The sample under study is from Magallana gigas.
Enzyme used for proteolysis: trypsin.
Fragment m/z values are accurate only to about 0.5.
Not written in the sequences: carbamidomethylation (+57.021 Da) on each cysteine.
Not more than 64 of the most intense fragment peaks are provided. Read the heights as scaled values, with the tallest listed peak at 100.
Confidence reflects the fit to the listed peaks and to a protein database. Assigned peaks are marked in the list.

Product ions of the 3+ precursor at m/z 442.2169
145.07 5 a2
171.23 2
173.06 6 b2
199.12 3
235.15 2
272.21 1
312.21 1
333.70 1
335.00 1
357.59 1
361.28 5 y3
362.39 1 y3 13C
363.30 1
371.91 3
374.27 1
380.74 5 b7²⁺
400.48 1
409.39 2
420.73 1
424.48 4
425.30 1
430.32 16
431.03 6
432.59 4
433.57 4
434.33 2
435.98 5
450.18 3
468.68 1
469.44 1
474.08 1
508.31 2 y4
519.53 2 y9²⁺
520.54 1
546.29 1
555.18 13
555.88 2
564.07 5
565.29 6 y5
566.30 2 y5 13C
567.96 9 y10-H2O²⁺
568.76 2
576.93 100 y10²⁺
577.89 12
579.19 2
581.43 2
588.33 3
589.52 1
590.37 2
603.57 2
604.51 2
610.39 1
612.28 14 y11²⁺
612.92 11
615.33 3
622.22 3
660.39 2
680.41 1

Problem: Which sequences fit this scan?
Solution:
1. TADKDNDGFLTK (0.99)